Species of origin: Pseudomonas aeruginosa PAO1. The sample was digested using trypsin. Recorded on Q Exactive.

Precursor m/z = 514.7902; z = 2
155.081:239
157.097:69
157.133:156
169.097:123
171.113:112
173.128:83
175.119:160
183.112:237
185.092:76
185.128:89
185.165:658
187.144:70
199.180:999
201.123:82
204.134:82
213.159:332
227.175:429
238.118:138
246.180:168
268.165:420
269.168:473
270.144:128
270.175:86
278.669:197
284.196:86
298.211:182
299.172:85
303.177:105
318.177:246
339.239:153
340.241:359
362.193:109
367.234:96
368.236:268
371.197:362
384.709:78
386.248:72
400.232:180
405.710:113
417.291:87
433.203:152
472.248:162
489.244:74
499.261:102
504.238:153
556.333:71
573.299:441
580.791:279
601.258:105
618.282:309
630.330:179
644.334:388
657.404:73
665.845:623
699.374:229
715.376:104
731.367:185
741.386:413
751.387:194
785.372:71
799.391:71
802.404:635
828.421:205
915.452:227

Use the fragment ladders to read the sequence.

Since the precursor at m/z 514.7902 has charge 2+, its neutral mass is 1027.566 Da.

y ladder as read from the C-terminus, with water plus a proton (19.018) as the base:
y2 204.134: +185.116 = maybe G + K; order not shown
y3 318.177: +114.043 = N
y4 433.203: +115.026 = D
y5 504.238: +71.035 = A
y6 618.282: +114.044 = N
y7 731.367: +113.085 = L/I
y8 802.404: +71.037 = A
Last y -> MH+ (whole peptide): 226.17 = possibly L/I + L/I

Here is the b series, read from the N-terminus and starting from a proton (1.007):
b2 227.175: +226.168 = possibly L/I + L/I
b3 298.211: +71.036 = A

What the steps support is (226.168 Da)ALNADN(185.116 Da); they leave the rest open. I and L are not distinguished.

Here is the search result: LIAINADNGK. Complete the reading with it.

LI weighs 226.168, for the gap of 226.168.
GK weighs 185.116, for the gap of 185.116.
The whole peptide comes to 1027.566 Da, against 1027.566 measured.

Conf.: very high
Peak labels:
mz,ion
199.180,a(2)
204.134,y(2)
227.175,b(2)
298.211,b(3)
299.172,internal AIN
318.177,y(3)
433.203,y(4)
504.238,y(5)
601.258,y(6)-NH3
618.282,y(6)
731.367,y(7)
785.372,y(8)-NH3
802.404,y(8)